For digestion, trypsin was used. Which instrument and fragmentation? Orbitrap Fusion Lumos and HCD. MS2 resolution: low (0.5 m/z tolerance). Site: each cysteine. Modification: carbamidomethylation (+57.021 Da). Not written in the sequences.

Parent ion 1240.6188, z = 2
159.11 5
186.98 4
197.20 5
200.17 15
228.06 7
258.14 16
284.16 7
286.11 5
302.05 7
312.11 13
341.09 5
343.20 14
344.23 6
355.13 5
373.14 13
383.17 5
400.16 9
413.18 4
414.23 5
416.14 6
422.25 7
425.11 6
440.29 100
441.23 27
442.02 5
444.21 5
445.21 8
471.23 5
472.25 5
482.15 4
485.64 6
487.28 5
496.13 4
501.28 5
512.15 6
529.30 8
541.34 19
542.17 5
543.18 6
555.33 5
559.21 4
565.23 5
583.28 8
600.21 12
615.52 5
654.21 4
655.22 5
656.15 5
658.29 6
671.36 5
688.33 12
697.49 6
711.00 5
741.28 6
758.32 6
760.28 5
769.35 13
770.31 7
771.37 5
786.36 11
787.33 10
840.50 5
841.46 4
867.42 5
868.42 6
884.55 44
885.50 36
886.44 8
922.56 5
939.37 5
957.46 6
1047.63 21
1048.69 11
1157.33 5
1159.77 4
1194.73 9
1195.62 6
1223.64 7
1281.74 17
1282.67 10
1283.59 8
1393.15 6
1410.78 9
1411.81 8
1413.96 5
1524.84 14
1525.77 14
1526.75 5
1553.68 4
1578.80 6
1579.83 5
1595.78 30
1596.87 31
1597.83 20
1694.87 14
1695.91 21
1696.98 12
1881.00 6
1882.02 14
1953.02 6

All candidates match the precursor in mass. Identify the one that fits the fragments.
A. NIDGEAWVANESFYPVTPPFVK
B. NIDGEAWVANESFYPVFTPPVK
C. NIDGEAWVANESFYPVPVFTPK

B
Per candidate, the matched b and y ions number 19 for A, 21 for B and 19 for C.

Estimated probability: 90%
Matched peaks: 159.11 imm W, 200.17 a2, 228.06 b2, 343.20 b3 or y3, 383.17 b4-17, 400.16 b4, 422.25 y4-18, 440.29 y4, 441.23 y4 13C, 501.28 a5, 512.15 b5-17, 529.30 b5, 541.34 y5, 542.17 y5 13C, 583.28 b6-17, 600.21 b6, 671.36 y6-17, 688.33 y6, 758.32 a7, 769.35 b7-17, 770.31 b7-17 13C, 786.36 b7, 867.42 b8-18, 868.42 b8-17, 884.55 y8, 939.37 b9-17, 1047.63 y9, 1048.69 y9 13C, 1194.73 y10, 1195.62 y10 13C, 1281.74 y11, 1282.67 y11 13C, 1410.78 y12, 1411.81 y12 13C, 1524.84 y13, 1525.77 y13 13C, 1595.78 y14, 1596.87 y14 13C, 1694.87 y15, 1881.00 y16